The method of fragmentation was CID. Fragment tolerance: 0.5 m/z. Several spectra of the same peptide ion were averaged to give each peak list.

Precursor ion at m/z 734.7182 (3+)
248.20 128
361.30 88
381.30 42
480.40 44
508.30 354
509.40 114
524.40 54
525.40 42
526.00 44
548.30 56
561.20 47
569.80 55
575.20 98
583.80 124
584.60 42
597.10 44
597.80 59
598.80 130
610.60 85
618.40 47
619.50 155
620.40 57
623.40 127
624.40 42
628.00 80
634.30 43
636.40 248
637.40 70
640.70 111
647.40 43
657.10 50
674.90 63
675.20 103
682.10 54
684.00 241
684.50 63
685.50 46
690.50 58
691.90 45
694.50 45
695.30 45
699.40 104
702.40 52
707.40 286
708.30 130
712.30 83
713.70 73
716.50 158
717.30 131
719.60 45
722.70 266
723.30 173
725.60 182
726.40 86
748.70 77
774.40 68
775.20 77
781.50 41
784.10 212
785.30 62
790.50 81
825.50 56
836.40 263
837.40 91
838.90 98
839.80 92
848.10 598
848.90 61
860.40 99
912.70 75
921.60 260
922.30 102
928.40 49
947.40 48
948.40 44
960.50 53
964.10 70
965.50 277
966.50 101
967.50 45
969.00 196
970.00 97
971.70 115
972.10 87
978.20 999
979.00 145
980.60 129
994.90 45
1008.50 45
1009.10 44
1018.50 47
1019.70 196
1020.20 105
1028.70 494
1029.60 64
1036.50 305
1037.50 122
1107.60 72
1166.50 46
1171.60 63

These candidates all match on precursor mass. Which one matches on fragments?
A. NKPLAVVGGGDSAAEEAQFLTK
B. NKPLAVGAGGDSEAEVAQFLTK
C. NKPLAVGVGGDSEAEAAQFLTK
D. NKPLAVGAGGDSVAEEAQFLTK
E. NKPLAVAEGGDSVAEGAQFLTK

A, that is, NKPLAVVGGGDSAAEEAQFLTK. b and y ions with a match: 29 for A, 19 for B, 23 for C, 24 for D and 22 for E.

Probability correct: 99%
Peaks accounted for:
248.20 y2
361.30 y3
508.30 y4
509.40 y4 M+1
524.40 b5
548.30 b12++
583.80 b13++
597.80 y11++
618.40 y5-H2O
619.50 b14++
623.40 b6
624.40 b6 M+1
636.40 y5
637.40 y5 M+1
684.00 y13++ or b15++
707.40 y6
708.30 y6 M+1
712.30 y14++
784.10 b17++
790.50 y16++
836.40 y7
837.40 y7 M+1
838.90 b18-H2O++
848.10 b18++
921.60 b19++
965.50 y8
966.50 y8 M+1
969.00 b20-H2O++
978.20 b20++
980.60 y20++
1008.50 b11
1018.50 y9-H2O
1019.70 b21-H2O++
1028.70 b21++
1036.50 y9
1037.50 y9 M+1
1107.60 y10